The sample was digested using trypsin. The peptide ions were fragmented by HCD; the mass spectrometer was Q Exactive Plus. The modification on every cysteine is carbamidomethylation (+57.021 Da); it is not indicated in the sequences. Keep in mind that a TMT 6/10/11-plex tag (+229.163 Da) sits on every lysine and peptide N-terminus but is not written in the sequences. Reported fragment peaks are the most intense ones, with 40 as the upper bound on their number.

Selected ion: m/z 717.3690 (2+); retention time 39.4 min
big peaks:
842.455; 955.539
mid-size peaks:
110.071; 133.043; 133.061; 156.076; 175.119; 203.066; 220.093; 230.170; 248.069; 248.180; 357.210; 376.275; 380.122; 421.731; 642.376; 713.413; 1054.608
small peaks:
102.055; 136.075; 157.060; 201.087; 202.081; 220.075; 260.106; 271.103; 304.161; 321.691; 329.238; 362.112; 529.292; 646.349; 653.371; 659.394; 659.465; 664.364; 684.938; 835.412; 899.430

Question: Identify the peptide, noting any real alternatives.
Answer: NANLAELVCSN (confidence 99%)

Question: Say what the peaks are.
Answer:
y1	133.06
y2	220.09
y3	380.12
b3	529.29
b4	642.38
b5	713.41
b6	842.46
b7	955.54
b8	1054.61
y2-H2O	202.08
y2-NH3	203.07
y3-H2O	362.11
int. AE	201.09
int. CS-CO	220.08
int. CS	248.07
int. VC	260.11
E immonium	102.06
C(cam) immonium	133.04
intact tag	230.17

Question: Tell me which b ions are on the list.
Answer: b3, b4, b5, b6, b7 and b8.

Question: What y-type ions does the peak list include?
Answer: y1, y2 and y3.

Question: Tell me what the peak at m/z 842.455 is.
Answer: The peak at m/z 842.455 comes from b6, that is, the first 6 residues (NANLAE), charge 1+.